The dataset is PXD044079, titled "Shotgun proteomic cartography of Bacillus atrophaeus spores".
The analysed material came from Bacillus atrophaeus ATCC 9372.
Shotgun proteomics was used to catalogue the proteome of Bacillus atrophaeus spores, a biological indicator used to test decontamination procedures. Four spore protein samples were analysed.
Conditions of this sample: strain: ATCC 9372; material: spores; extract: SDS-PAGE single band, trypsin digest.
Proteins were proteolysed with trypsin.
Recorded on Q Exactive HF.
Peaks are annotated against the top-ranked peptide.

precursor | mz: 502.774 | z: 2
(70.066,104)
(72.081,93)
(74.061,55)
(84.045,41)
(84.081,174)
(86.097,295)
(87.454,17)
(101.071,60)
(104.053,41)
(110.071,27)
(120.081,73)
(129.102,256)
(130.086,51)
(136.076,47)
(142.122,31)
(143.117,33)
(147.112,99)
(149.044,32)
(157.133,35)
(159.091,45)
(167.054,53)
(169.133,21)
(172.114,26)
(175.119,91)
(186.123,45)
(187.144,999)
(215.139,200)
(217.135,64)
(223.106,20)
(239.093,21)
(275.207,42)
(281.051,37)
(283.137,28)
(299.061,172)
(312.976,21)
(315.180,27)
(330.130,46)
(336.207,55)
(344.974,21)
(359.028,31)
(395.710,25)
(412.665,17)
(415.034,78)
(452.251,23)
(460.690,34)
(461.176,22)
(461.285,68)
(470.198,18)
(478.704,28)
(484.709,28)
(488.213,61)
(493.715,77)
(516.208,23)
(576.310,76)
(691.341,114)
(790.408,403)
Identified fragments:
147.112  y1
275.207  y2
461.285  y3
576.310  y4
691.341  y5
790.408  y6
395.710  y6(2+)
452.251  y7(2+)
215.139  b2
129.102  y1-18
130.086  y1-17
74.061  a1
187.144  a2
315.180  int WK
330.130  int VDD
516.208  int VDDW
72.081  immonium V
84.081  immonium K-17
86.097  immonium L/I
159.091  immonium W
Proposed sequence: TIVDDWKK
Certainty: 99%
PTMs: none
Elemental formula: C46H73N11O14
Share of listed intensity explained: 66%
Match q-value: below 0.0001
Protein: Iron-dicitrate ABC transporter (Binding lipoprotein) (BATR1942_01345, A0ABM5LTP1)
Position in protein: 264-271
Organism: Bacillus atrophaeus
Residues the ladder does not order: none